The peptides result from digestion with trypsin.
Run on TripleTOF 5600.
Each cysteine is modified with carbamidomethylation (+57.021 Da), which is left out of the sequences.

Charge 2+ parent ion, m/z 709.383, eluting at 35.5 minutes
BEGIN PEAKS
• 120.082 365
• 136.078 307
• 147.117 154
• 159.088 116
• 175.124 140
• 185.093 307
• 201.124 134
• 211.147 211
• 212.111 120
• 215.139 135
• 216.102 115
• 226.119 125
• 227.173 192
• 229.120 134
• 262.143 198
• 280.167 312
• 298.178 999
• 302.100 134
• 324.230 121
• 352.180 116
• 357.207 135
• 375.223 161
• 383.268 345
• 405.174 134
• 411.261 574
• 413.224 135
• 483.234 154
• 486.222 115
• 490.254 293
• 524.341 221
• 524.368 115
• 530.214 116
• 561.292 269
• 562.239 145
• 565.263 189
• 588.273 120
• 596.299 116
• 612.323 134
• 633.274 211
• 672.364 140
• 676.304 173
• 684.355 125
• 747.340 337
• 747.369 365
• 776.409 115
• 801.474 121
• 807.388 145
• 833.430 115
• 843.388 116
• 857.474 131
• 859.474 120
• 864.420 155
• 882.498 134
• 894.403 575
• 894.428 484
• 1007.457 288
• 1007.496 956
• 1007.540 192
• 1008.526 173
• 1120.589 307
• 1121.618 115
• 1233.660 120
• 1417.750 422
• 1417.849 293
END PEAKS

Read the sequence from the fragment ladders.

The precursor, m/z 709.383 with charge state 2+, has neutral mass 1416.751 Da.

Reading the y ions from the C-terminus, with water plus a proton (19.018) as the start:
y2 262.143: +243.125 = a mass that would fit D + K, or R + S
y3 375.223: +113.080 = L/I
y4 490.254: +115.031 = D
y5 561.292: +71.038 = A
y6 676.304: +115.012 = D
y7 747.340: +71.036 = A
y8 894.428: +147.088 = F
y9 1007.496: +113.068 = L/I
y10 1120.589: +113.093 = L/I
y11 1233.660: +113.071 = L/I
What remains between the final y ion and the whole peptide (MH+)? 184.10 = a mass that would fit P + S

b series, N-terminal end first, starting from the mass of a proton (1.007):
b2 185.093: +184.086 = a mass that would fit P + S
b3 298.178: +113.085 = L/I
b4 411.261: +113.083 = L/I
b5 524.341: +113.080 = L/I
b ion 857.474: +333.133 = a mass that would fit F + W, or M(+15.99) + W

Putting the steps together: {184.086}LLLFADADL{243.125}. This is not a full sequence. L stands for leucine or isoleucine, which have the same mass.

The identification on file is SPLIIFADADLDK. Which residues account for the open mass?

SP accounts for the 184.086 gap (calc. 184.085).
DK accounts for the 243.125 gap (calc. 243.122).
The whole peptide comes to 1416.750 Da, against 1416.751 measured.

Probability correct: 0.99
Peaks accounted for: 120.082 Imm-F, 185.093 b2, 201.124 internal DL-CO, 229.120 internal DL, 262.143 y2, 280.167 b3-H2O, 298.178 b3, 302.100 internal DAD, 324.230 internal PLI, 357.207 y3-H2O, 375.223 y3, 383.268 a4, 411.261 b4, 490.254 y4, 524.341 b5, 561.292 y5, 676.304 y6, 747.340 y7, 857.474 b8, 894.428 y8, 1007.496 y9, 1120.589 y10, 1233.660 y11, 1417.750 p